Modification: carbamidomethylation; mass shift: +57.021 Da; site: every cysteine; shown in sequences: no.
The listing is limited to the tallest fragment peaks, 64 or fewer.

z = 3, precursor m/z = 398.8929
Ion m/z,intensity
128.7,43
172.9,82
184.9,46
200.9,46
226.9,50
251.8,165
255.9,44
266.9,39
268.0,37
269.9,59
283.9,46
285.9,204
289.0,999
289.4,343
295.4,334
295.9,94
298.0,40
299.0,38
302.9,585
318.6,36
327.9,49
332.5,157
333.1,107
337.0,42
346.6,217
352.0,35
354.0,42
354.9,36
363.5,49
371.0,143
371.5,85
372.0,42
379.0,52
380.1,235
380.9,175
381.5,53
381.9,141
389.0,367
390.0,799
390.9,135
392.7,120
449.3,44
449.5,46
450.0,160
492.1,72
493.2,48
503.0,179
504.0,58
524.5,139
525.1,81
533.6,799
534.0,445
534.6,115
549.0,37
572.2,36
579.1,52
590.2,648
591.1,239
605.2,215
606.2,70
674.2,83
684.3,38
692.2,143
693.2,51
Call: GALHIISIYAH
Estimated confidence: secure, 99%
Molecular formula: C56H87N15O14 | Calculated mass: 1193.6557 Da | Precursor mass error: +1.0 ppm | Share of listed intensity explained: 48% | Cleavages seen: 7 of 10 | Measured neutral mass: 1193.657 Da | Cleavage: one end was not made by the enzyme
Fragment assignments: 226.9 -> y2, 390.0 -> y3, 503.0 -> y4, 590.2 -> y5, 295.4 -> y5++, 533.6 -> y9++, 379.0 -> b4, 492.1 -> b5, 605.2 -> b6, 302.9 -> b6++, 692.2 -> b7, 346.6 -> b7++, 674.2 -> b7-H2O, 392.7 -> precursor-H2O+++, 390.9 -> y3 13C, 504.0 -> y4 13C, 591.1 -> y5 13C, 606.2 -> b6 13C, 693.2 -> b7 13C

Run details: The sample was taken from Rhizobium cf. leguminosarum. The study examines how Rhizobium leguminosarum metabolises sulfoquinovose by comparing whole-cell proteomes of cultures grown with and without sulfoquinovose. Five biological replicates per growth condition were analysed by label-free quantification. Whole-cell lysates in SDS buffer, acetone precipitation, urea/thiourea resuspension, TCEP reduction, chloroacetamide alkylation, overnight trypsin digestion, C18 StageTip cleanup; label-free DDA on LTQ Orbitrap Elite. Sample conditions: material: whole cell lysate; treatment: sulfoquinovose. Proteins were proteolysed with trypsin. MS instrument: LTQ Orbitrap Elite | fragmentation: CID. Low-resolution MS/MS; allow 0.5 m/z on fragment masses.